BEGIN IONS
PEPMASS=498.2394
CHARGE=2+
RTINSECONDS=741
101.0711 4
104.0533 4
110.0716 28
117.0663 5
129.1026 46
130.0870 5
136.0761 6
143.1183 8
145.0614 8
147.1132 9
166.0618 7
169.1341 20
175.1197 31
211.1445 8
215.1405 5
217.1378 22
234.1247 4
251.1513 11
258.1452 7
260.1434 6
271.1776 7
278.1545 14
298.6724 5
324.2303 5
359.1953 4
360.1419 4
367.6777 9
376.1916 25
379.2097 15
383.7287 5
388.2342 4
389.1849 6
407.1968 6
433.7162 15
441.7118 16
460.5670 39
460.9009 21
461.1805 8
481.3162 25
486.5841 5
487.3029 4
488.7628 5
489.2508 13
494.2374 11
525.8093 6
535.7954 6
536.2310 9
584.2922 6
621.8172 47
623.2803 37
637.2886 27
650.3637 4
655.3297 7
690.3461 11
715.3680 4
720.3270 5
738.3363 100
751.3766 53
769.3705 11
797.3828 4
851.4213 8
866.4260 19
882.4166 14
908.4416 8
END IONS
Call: SGITTEEMK [90%]
Monoisotopic mass: 994.4641 Da; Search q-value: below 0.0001
Interpreted peaks:
mz,ion
738.3363,y6
129.1026,y1-H2O
637.2886,y5
278.1545,y2
147.1132,y1
851.4213,y7
145.0614,b2
908.4416,y8
258.1452,b3
407.1968,y3
389.1849,y3-H2O
260.1434,y2-H2O
117.0663,a2
720.3270,y6-H2O
130.0870,y1-NH3
104.0533,imm(M)
359.1953,b4
360.1419,internal-TEE

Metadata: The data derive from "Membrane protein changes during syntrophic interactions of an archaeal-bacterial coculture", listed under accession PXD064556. Species listed for the study: Nitratidesulfovibrio vulgaris str. Hildenborough and Methanococcus maripaludis S2. The sample: material: whole cells; medium: CCMA medium, anaerobic, 37 °C; time: stationary phase. Enzyme: trypsin. Recorded with HCD fragmentation (instrument: Orbitrap Exploris 480).